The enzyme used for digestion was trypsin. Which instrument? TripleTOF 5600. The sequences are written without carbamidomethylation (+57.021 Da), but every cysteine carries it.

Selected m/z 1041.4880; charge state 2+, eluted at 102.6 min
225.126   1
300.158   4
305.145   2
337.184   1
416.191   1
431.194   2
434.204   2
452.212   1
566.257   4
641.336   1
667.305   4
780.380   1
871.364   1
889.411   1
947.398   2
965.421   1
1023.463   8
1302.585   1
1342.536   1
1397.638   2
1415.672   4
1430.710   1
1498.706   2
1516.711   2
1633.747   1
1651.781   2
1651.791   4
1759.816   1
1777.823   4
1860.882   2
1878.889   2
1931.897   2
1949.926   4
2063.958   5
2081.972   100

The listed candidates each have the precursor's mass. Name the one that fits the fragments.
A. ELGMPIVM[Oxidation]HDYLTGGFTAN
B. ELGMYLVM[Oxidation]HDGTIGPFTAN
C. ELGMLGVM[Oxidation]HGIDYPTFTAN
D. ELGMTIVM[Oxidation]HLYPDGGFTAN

The answer is A, ELGMPIVM[Oxidation]HDYLTGGFTAN. b and y ions matched to peaks: 16 for A, 9 for B, 9 for C and 11 for D.

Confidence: probable
Peak annotations: 2081.972 is precursor, 667.305 is y7, 1415.672 is b12, 1949.926 is b18, 300.158 is b3, 1777.823 is b16, 566.257 is y6, 1878.889 is b17, 1516.711 is b13, 1931.897 is b18-H2O, 1498.706 is b13-H2O, 434.204 is y4-H2O, 1651.781 is y15, 305.145 is y3, 1860.882 is b17-H2O, 1397.638 is b12-H2O, 431.194 is b4, 780.380 is y8, 225.126 is b2-H2O, 1302.585 is b11, 452.212 is y4, 641.336 is b6, 1759.816 is b16-H2O, 1633.747 is y15-H2O, 889.411 is b16++